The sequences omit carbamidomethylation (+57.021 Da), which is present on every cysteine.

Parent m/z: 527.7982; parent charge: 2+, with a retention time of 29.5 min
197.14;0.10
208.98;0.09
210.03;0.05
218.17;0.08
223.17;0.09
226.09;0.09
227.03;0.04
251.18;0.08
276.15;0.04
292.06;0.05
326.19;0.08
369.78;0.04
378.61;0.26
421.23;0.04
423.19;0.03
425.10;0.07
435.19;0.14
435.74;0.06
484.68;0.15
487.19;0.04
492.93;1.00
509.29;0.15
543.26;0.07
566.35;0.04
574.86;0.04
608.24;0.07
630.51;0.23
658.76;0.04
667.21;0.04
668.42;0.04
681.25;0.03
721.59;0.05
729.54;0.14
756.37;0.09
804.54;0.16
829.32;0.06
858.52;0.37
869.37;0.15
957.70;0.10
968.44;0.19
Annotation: y2 +TR at 276.15, y5 +PAV at 543.26, y6 +S at 630.51, y7 +V at 729.54, y8 +E at 858.52, y9 +V at 957.70, b2 +PV at 197.14, b3 +E at 326.19, b4 +V at 425.10
Leading candidate: PVEVSPAVTR 99%
Elemental formula: C46H79N13O15 | Calculated monoisotopic mass: 1053.5819 Da | Mass error: -0.0 ppm | Backbone bonds with an ion: 6 of 9 | Taxon: Mus musculus | Residues the ladder does not order: P6-V8, T9-R10

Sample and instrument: The sample under study is from Mus musculus. The study asks which proteins the TP53 target E3 ubiquitin ligase RNF144B controls during suppression of transformation. Oncogene-expressing (E1A and HRas G12V) mouse embryonic fibroblasts carrying a control shRNA against Renilla luciferase or an shRNA against Rnf144b were compared by label-free steady-state proteomics in three biological replicates each. The sample: material: oncogene-expressing (E1A, HRas G12V) mouse embryonic fibroblasts; genotype: control shRNA (Renilla); medium: DMEM with 10% FBS. Digest: trypsin. Precursors were fragmented using HCD; instrument: Orbitrap Eclipse. The fragment scans are low resolution (about ±0.5 m/z).